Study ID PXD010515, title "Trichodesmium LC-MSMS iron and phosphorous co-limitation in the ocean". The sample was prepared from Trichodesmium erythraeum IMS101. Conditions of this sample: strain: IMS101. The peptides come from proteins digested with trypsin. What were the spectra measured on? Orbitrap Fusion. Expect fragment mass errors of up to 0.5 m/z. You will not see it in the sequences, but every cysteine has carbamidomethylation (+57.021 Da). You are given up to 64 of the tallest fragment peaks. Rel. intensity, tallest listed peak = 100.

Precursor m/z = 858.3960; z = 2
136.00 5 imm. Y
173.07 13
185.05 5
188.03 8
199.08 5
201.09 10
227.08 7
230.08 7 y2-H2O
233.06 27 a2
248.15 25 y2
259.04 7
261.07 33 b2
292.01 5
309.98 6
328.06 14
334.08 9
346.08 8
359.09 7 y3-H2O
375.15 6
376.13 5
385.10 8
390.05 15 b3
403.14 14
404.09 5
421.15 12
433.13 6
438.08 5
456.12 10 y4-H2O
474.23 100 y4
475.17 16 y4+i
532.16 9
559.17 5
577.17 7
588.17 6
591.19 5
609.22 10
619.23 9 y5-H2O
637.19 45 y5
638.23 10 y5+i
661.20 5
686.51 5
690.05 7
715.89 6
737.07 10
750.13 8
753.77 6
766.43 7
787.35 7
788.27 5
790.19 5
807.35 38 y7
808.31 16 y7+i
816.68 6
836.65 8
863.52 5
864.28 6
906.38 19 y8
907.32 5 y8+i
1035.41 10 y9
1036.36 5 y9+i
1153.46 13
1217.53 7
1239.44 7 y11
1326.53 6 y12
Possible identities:
1. MEESGFEVGIYPETK, near certain
Molecular formula: C76H114N16O27S; Mass error: +0.8 ppm; Share of listed intensity explained: 57%; Bonds covered: 9 of 14; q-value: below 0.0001; Source protein: glycerophosphodiester phosphodiesterase (Tery_2777, Q110W5); Species: Trichodesmium erythraeum